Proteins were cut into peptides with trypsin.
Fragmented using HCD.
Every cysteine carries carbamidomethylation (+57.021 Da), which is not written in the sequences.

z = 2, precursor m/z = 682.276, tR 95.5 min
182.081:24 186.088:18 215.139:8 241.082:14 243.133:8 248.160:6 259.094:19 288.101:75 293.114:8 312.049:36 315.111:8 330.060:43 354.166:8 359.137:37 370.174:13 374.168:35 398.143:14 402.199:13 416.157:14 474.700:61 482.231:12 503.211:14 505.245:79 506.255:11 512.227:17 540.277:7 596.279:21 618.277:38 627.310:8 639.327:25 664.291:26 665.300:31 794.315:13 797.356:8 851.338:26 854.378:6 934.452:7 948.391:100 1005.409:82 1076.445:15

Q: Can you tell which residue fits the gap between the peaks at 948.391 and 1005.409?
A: Gap of 57.018 observed, consistent with residue mass 57.021 for glycine (G).

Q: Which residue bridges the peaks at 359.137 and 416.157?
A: Observed difference: 57.020. Matching residue: glycine (G). Residue mass: 57.021.

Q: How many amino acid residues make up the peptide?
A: Number of residues: 12.

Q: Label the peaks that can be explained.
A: NA internal 186.09; y2 248.16; b2 288.10; PGC internal 315.11; b3 359.14; b4-18 398.14; b4 416.16; y8^2 474.70; y9^2 503.21; y4 505.25; y6 794.32; y7 851.34; y8 948.39; y9 1005.41; y10 1076.45

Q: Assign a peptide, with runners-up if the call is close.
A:
1) [+42.0106]-MNAGPGCEPCTK (confident)

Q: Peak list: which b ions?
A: b2, b3 and b4.

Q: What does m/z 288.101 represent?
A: Peak at m/z 288.101, assigned b2: the first 2 residues (MN), charge 1+.

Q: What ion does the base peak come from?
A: The peak at m/z 948.391 is y8: the last 8 residues (PGCEPCTK), charge 1+.

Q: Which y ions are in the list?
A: y2, y4, y6, y7, y8, y9 and y10.